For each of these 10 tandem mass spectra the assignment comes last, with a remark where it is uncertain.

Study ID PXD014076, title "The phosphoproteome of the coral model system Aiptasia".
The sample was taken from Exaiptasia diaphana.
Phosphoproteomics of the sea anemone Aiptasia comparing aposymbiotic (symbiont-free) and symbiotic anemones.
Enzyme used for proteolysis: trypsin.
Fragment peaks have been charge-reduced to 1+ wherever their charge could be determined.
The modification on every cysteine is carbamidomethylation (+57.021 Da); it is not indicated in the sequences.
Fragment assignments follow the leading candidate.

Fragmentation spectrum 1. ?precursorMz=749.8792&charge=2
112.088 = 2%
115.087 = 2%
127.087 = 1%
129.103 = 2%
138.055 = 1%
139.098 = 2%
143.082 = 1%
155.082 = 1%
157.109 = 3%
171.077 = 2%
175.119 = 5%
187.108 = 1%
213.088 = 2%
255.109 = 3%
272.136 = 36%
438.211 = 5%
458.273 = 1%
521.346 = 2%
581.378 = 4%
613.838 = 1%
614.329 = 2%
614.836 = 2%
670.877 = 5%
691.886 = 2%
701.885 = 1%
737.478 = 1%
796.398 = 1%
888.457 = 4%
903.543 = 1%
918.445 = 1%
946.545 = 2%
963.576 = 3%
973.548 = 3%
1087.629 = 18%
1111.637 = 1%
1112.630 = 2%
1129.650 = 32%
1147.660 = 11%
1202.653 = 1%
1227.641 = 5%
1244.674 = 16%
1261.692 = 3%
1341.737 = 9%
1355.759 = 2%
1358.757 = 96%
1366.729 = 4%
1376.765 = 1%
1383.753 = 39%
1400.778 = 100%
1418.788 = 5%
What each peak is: y1 = 175.12, y5 = 581.38, y6 = 737.48, y8 = 963.58, b2 = 272.14, y1-H2O = 157.11, y8-NH3 = 946.55, y10-H3PO4 = 1129.65, y11-H3PO4 = 1244.67, b2-NH3 = 255.11, b4-H3PO4 = 438.21, b11-H3PO4^2 = 613.84, R-NH3 immonium = 112.09
Match: RDPS(ph)PERPPLVR (0.99)
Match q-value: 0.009
From protein: non-specific serine/threonine protein kinase (A0A913YMA5)

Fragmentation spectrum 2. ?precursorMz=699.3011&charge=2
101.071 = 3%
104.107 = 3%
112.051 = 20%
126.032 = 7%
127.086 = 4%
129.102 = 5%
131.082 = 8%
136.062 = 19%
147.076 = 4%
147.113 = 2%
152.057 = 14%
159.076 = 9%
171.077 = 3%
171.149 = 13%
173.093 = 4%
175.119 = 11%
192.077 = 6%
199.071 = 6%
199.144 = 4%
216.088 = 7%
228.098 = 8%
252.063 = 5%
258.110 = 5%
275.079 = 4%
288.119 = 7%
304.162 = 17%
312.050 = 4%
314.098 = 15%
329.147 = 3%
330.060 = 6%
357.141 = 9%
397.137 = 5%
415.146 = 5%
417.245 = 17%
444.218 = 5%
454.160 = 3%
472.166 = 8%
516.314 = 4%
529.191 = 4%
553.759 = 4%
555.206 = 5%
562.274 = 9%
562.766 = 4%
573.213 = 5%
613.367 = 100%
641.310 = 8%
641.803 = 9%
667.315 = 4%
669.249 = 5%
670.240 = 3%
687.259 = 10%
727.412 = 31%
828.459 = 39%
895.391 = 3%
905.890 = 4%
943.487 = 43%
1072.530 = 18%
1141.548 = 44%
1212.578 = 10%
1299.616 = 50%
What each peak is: y1 = 175.12, y2 = 304.16, y3 = 417.25, y4 = 516.31, y5 = 613.37, y6 = 727.41, y7 = 828.46, y8 = 943.49, y9 = 1072.53, b2 = 159.08, y10-H3PO4 = 1141.55, y11-H3PO4 = 1212.58, b3-H3PO4 = 228.10, b4-H3PO4 = 357.14, b5-H3PO4 = 472.17, b6-H3PO4 = 573.21, b7-H3PO4 = 687.26, a2 = 131.08
Match: SAS(ph)EDTNPVLER (0.98)
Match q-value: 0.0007
From protein: Rab-GAP TBC domain-containing protein (A0A913XWU1)

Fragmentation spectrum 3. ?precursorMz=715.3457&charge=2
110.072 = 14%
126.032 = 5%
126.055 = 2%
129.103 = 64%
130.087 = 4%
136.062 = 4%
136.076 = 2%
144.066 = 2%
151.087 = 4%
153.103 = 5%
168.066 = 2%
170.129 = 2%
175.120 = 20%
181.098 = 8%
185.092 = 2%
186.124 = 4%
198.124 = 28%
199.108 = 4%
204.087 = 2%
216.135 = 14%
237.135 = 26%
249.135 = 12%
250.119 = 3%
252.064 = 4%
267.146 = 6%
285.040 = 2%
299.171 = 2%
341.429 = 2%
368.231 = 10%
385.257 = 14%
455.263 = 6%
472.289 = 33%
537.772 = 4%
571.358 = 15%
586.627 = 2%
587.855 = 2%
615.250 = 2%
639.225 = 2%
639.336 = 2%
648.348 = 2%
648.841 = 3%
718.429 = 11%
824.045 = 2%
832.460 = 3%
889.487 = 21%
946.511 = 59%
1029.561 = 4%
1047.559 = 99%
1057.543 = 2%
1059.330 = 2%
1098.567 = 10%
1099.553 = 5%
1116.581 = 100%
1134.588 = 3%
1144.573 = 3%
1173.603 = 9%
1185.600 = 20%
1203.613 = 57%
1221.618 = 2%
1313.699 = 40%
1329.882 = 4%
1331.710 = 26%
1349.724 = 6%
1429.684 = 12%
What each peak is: y1 = 175.12, y3 = 385.26, y4 = 472.29, y5 = 571.36, y6 = 718.43, y8 = 889.49, y9 = 946.51, y10 = 1047.56, b2 = 216.14, y3-NH3 = 368.23, y4-NH3 = 455.26, y11-H3PO4 = 1116.58, y12-H3PO4 = 1203.61, b2-H2O = 198.12, b2-NH3 = 199.11, parent = 1429.68, int(SP) = 185.09
Match: KSS(ph)TGGNFVSPLR (0.90); alternatively KSST(ph)GGNFVSPLR (0.10)
The peaks do not settle the modification site.
From protein: Myosin motor domain-containing protein (A0A913XNE4)

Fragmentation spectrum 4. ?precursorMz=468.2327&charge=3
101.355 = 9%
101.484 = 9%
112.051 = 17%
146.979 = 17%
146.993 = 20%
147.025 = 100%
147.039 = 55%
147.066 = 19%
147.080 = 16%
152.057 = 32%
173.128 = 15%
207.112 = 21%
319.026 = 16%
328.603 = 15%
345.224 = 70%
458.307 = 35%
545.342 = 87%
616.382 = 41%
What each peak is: y3 = 345.22, y4 = 458.31, y5 = 545.34, y6 = 616.38
Match: QRS(ph)FSTASIVAR (0.45); alternatively QRSFS(ph)TASIVAR (0.40); alternatively QRSFST(ph)ASIVAR (0.05)
The peaks do not settle the modification site.
From protein: Uncharacterized protein (A0A913XV18)

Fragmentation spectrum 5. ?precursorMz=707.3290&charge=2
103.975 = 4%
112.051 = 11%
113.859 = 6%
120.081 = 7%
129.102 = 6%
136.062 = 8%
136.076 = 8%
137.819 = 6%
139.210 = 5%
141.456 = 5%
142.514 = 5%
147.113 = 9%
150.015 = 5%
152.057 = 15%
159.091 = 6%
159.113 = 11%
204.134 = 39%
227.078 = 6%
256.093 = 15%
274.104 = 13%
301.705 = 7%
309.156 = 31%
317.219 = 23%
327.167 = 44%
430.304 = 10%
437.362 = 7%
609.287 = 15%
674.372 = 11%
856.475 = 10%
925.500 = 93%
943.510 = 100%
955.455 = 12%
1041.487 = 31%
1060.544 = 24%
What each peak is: y1 = 147.11, y2 = 204.13, y3 = 317.22, y4 = 430.30, y6 = 674.37, y9 = 1041.49, b3 = 274.10, y1-H2O = 129.10, y8-H3PO4 = 856.48, y9-H3PO4 = 943.51, b3-H2O = 256.09
Match: EGSVSS(ph)LDELLGK (0.90); alternatively EGSVS(ph)SLDELLGK (0.10)
The peaks do not settle the modification site.
From protein: Uncharacterized protein (A0A913Y7Q5)

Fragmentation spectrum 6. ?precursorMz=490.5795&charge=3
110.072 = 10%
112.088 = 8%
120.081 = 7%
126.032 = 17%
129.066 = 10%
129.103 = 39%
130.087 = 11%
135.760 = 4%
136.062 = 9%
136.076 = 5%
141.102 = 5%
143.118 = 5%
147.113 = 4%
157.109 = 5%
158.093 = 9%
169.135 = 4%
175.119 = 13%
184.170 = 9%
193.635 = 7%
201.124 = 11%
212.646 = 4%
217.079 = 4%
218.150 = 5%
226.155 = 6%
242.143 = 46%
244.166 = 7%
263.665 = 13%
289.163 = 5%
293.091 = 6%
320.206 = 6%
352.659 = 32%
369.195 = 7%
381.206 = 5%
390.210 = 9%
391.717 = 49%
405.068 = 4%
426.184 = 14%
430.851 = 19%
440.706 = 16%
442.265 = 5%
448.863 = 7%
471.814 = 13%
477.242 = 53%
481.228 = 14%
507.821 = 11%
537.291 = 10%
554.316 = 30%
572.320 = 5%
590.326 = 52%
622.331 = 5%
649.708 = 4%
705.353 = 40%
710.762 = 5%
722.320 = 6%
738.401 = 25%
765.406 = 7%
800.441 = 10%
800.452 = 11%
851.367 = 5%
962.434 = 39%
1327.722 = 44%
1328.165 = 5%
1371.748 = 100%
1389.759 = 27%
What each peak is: y1 = 175.12, y3 = 289.16, y4 = 390.21, y5 = 477.24, y6 = 590.33, y7 = 705.35, b2^2 = 157.11, b7^2 = 440.71, y1-NH3 = 158.09, y6-H2O = 572.32, b4-H3PO4^2 = 242.14, b5-H3PO4 = 554.32, b7-H3PO4^2 = 391.72, R-NH3 immonium = 112.09
Match: RRTS(ph)ALDISTGGR (0.80); alternatively RRT(ph)SALDISTGGR (0.15)
The peaks do not settle the modification site.

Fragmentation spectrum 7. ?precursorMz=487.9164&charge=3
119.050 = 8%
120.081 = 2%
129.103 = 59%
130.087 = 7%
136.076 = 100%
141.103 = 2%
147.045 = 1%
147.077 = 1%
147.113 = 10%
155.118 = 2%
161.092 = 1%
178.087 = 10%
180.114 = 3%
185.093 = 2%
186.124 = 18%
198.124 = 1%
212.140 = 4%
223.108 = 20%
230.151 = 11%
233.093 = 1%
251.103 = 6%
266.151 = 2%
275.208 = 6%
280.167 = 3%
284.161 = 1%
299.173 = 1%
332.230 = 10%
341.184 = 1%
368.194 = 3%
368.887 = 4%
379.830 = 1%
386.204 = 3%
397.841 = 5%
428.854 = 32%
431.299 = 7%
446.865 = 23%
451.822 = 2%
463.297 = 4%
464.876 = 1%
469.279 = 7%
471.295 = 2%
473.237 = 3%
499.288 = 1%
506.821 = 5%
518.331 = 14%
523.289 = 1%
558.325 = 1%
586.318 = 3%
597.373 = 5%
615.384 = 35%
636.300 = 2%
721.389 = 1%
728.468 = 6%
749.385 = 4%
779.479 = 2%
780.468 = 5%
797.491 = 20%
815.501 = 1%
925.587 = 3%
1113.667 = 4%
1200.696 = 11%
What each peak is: y1 = 147.11, y2 = 275.21, y3 = 332.23, y4 = 431.30, y5 = 518.33, y6 = 615.38, y7 = 728.47, b2 = 251.10, y1-H2O = 129.10, y1-NH3 = 130.09, y6-H2O = 597.37, y8-H3PO4 = 797.49, y9-H3PO4 = 925.59, y9-H3PO4^2 = 463.30, y11-H3PO4 = 1113.67, y12-H3PO4 = 1200.70, b2-H2O = 233.09, b6-H3PO4 = 636.30, b7-H3PO4 = 749.39, a2 = 223.11, int(PS) = 185.09, int(GK) = 186.12, int(TK-H2O) = 212.14, int(TK) = 230.15, int(PSV-H2O) = 266.15, int(PSV) = 284.16, int(PSVG) = 341.18, int(PSVGK) = 469.28, Y immonium = 136.08
Match: YSSTKS(ph)LPSVGKK (0.85); alternatively YSS(ph)TKSLPSVGKK (0.05)
The peaks do not settle the modification site.
From protein: Tight junction protein ZO-1-like (A0A913X555)

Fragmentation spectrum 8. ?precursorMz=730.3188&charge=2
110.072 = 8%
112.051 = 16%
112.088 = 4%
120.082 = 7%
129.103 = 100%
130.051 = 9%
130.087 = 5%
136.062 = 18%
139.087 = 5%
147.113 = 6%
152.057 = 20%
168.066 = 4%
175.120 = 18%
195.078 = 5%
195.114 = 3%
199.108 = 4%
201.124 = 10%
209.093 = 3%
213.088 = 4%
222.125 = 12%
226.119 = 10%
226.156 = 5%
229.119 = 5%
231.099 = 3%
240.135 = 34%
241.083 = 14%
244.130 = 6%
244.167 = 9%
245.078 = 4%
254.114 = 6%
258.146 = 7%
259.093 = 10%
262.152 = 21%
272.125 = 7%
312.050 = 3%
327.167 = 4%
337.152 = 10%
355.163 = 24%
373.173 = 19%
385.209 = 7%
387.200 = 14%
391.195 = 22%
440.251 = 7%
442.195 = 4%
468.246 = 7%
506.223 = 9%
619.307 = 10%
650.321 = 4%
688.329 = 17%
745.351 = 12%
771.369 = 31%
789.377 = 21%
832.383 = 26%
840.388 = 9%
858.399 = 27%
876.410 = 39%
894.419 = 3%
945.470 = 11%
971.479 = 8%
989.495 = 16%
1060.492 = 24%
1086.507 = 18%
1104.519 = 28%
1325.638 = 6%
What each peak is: y1 = 175.12, y2 = 262.15, y3 = 391.20, y4 = 506.22, y5 = 619.31, b2 = 258.15, b3 = 373.17, y6-H3PO4 = 688.33, y7-H3PO4 = 789.38, y8-H3PO4 = 876.41, y9-H3PO4 = 989.50, y10-H3PO4 = 1104.52, b2-H2O = 240.14, b3-H2O = 355.16, b4-H2O = 468.25, b9-H3PO4 = 971.48, R-NH3 immonium = 112.09
Match: EKDLSTS(ph)LDESR (0.95)
From protein: Rootletin-like coiled-coil domain-containing protein (A0A913X998)

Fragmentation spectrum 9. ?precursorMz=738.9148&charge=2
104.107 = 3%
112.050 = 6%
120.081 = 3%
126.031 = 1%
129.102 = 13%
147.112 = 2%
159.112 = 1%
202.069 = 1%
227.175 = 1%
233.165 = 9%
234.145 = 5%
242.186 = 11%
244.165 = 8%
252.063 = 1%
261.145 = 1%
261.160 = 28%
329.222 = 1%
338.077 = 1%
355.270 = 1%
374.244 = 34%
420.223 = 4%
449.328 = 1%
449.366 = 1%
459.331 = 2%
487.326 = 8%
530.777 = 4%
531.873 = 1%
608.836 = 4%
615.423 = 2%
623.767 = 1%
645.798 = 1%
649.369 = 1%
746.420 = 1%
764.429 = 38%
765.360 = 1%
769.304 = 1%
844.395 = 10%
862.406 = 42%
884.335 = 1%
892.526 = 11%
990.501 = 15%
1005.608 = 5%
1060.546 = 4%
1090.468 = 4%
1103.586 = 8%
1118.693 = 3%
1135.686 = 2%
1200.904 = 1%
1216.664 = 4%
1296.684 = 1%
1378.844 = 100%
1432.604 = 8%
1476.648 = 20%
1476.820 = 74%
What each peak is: y1 = 147.11, y2 = 244.17, y7 = 765.36, y8 = 862.41, y9 = 990.50, y10 = 1103.59, y11 = 1216.66, y11^2 = 608.84, b2 = 261.16, b3 = 374.24, b4 = 487.33, b5 = 615.42, y1-H2O = 129.10, y8-H3PO4 = 764.43, y8-H2O = 844.40, y9-H3PO4 = 892.53, y10-H3PO4 = 1005.61, y11-H3PO4 = 1118.69, b11-H3PO4 = 1135.69, a2 = 233.17, a4 = 459.33, parent = 1476.82, int(LI) = 227.18, int(LK) = 242.19, int(ILK) = 355.27, F immonium = 120.08
Match: FLILKPTGPVS(ph)PK (0.90); alternatively FLILKPT(ph)GPVSPK (0.05)
The peaks do not settle the modification site.

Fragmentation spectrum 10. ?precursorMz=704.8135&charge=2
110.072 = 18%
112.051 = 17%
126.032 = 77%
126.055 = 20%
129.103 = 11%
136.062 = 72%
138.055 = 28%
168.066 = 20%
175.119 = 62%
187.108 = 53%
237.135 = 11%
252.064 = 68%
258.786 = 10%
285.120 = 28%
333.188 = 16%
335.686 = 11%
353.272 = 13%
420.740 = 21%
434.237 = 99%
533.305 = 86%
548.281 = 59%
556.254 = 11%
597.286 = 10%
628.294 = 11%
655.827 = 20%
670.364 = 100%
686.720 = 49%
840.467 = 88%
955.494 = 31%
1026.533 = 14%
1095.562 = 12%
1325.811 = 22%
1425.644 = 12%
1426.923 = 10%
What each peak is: y1 = 175.12, y3 = 333.19, y4 = 434.24, y5 = 533.31, y6 = 670.36, y6^2 = 335.69, y8 = 840.47, y8^2 = 420.74, y9 = 955.49, y10 = 1026.53, y11-H3PO4 = 1095.56, y11-H3PO4^2 = 548.28, b3-H3PO4 = 285.12, parent-H3PO4^2 = 655.83, int(HV) = 237.14, H immonium = 110.07
Match: TNS(ph)ADGLHVTSAR (0.98)
From protein: Mitogen-activated protein kinase (A0A913WTB8)